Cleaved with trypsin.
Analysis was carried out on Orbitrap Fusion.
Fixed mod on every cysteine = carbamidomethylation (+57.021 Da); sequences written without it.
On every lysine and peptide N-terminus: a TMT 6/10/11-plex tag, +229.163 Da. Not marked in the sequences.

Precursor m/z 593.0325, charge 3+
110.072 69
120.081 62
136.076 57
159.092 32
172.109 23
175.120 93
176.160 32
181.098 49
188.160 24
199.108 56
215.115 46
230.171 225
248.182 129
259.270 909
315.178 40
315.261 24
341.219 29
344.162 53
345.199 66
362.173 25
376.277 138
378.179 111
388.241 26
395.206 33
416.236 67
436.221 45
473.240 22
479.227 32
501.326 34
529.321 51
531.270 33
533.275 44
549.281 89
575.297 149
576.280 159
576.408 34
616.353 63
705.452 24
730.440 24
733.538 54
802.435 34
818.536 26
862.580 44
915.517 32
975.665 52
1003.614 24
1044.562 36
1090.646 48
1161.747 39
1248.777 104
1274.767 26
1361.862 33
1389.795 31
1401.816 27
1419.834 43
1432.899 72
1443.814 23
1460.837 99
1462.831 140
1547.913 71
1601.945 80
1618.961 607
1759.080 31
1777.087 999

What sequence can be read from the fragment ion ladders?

Precursor (3+) at m/z 593.0325: neutral mass 1776.076 Da.

y series, C-terminal end first, starting from the mass of water plus a proton (19.018):
y1 376.277: +357.259 = K(+229.16)
y2 733.538: +357.261 = K(+229.16)
y3 862.580: +129.042 = E
y4 975.665: +113.085 = L/I
y5 1161.747: +186.082 = W
y6 1248.777: +87.030 = S
y7 1361.862: +113.085 = L/I
y8 1432.899: +71.037 = A
Difference between MH+ and the last y ion: 344.18 = D with the terminal +229.16

The b ladder begins at 1.007 (a proton) and is read from the N-terminus:
b1 345.199: +344.192 = D with the terminal +229.16
b2 416.236: +71.037 = A
b3 529.321: +113.085 = L/I
b4 616.353: +87.032 = S
b5 802.435: +186.082 = W
b6 915.517: +113.082 = L/I
b7 1044.562: +129.045 = E
b8 1401.816: +357.254 = K(+229.16)
Mass difference, last b ion to MH+ minus H2O: 357.26 = K(+229.16)

Match = DAISWLEKK, mass (calc.) = 1776.075 Da. Note that the steps do not separate L from I.

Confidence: 0.99
Identified fragments:
imm. W	159.092
tag ion	230.171
b1	345.199
y1	376.277
a2	388.241
b2	416.236
a3	501.326
b3	529.321
b4	616.353
y2	733.538
b5	802.435
y3	862.580
b6	915.517
y4	975.665
b7	1044.562
y5	1161.747
y6	1248.777
y7	1361.862
b8	1401.816
y8	1432.899
precursor	1777.087